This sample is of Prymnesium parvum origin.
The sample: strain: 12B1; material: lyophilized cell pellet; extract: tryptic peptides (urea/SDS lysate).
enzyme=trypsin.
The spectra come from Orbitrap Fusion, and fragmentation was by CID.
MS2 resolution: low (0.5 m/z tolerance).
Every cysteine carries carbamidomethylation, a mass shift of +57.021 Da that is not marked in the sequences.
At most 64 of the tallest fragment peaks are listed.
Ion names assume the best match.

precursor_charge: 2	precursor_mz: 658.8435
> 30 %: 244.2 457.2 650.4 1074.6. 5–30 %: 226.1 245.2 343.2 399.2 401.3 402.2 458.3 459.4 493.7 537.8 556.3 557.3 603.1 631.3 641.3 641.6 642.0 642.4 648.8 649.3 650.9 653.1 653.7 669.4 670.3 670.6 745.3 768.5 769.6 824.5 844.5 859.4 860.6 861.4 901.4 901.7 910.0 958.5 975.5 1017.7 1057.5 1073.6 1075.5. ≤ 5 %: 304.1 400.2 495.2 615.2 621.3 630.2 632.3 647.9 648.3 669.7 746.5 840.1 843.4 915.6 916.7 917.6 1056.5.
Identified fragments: y2 +PK = 244.2; y3 +V = 343.2; y4 +G = 400.2; y5 +G = 457.2; y6 +V = 556.3; y7 +L = 669.4; y8 +V = 768.5; y9 +M[Oxidation] = 915.6; b4 = 402.2; b6 +M[Oxidation]V = 648.3; b9 +LVG = 917.6; b6-18 = 630.2; b6-17 = 631.3; b8-17 = 843.4; y2-18 or b2-18 = 226.1; y11 or b11 = 1073.6; b6-17 13C = 632.3
What it could be:
  NEGTM[Oxidation]VLVGGVPK, 99%
Modified residues: oxidation on M5
Formula: C56H97N15O19S
Precursor mass error: -6.2 ppm
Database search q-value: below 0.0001
From protein: Enoyl reductase (ER) domain-containing protein (AB1Y20_020016, A0AB34JWU6)
Protein's organism: Prymnesium parvum